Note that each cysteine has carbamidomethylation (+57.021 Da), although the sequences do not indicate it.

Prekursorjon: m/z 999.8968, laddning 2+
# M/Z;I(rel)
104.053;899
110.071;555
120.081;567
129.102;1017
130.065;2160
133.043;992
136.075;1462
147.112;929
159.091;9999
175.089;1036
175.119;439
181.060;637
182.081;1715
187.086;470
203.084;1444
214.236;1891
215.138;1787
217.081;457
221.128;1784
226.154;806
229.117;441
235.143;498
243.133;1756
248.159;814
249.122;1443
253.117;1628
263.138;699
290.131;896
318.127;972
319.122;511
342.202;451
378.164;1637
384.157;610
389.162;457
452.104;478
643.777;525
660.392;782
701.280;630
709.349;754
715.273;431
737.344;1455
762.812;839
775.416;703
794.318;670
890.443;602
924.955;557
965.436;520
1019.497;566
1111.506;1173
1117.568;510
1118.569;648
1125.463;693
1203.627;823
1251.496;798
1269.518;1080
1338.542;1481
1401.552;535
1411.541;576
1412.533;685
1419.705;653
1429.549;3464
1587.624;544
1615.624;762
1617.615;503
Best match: ELVEEHPMCSGCWMAY (0.99)
Mods: only the fixed ones; Chemical formula: C85H123N21O27S4; Precursor error: +0.5 ppm; Neutral mass: 1997.779 Da; Cleavage: one end was not made by the enzyme; Order not shown by the fragments: E1-L2, E4-H6, P7-M8, S10-G11
Assignments:
y1 182.08
y2 253.12
y3 384.16
b2 243.13
b3 342.20
b6 737.34
b8 965.44
b9 1125.46
b11 1269.52
b12 1429.55
b12(2+) 715.27
b13 1615.62
b12-H2O 1411.54
a2 215.14
a6 709.35
a12 1401.55
a13 1587.62
internal MA-CO 175.09
internal MA 203.08
internal VE 229.12
internal WM-CO 290.13
internal WM 318.13
internal WMA 389.16
imm(M) 104.05
imm(H) 110.07
imm(C(cam)) 133.04
imm(Y) 136.08
imm(W) 159.09
b12-H2O 13C 1412.53

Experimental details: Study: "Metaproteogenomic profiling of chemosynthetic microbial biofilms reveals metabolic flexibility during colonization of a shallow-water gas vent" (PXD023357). The sample: organism: microbial mat metagenome (Epsilon- and Gammaproteobacteria); material: filamentous microbial biofilm; setting: shallow-water marine gas vent, about 3 m depth; extract: total protein, Laemmli buffer and urea, in-gel trypsin digest; method: label-free nanoLC-MS/MS, C18, Q Exactive HF, data-dependent acquisition. Digestion: trypsin.